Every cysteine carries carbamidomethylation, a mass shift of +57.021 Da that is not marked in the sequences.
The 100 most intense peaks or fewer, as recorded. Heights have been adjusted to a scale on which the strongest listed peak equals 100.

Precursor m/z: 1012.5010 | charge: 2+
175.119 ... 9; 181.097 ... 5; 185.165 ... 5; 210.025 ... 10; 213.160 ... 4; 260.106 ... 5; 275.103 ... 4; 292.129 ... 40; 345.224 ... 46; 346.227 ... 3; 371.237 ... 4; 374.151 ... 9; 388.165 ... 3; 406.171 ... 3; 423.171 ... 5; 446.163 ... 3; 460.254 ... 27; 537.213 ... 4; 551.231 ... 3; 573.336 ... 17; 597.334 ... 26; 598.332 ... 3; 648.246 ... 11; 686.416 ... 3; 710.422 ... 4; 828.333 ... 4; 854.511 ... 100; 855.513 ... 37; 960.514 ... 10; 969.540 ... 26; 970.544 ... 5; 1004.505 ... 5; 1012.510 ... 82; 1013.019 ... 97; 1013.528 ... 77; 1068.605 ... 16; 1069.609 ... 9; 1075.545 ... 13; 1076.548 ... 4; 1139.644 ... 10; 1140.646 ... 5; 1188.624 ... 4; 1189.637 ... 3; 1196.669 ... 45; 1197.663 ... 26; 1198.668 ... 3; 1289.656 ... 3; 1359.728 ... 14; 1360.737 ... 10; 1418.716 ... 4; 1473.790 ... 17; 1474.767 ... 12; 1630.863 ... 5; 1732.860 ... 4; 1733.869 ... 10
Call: YQMQNYGAVDPAILN(+0.98)GLR - very strong, 99%
PTMs: deamidation on N15 | Monoisotopic mass: 2022.9833 Da | Mass error: +2.0 ppm | Explained intensity: 57% | Bonds covered: 14 of 17 | Protein: HTH-type quorum-sensing regulator RhlR (rhlR, P54292) | Protein positions: 72-89
Annotated peaks:
y1	175.119
y3	345.224
y4	460.254
y5	573.336
y6	686.416
y8	854.511
y9	969.540
y10	1068.605
y11	1139.644
y12	1196.669
y13	1359.728
y14	1473.790
y16	1732.860
b2	292.129
b3	423.171
b4	551.231
b6	828.333
b2-NH3	275.103
b5-NH3	648.246
int(QM)	260.106
int(MQN)	374.151
int(QMQ)	388.165
int(QNY)	406.171
int(MQNY)	537.213
y3 isotope	346.227
y8 isotope	855.513
y9 isotope	970.544
y10 isotope	1069.609
y11 isotope	1140.646
y12 isotope	1197.663
y12 2nd isotope	1198.668
y13 isotope	1360.737

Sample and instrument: Origin (species): Pseudomonas aeruginosa PAO1. Sample details: strain: PAO1; material: cell lysate; medium: iron-starvation medium. The peptides come from proteins digested with trypsin. Spectra from Q Exactive.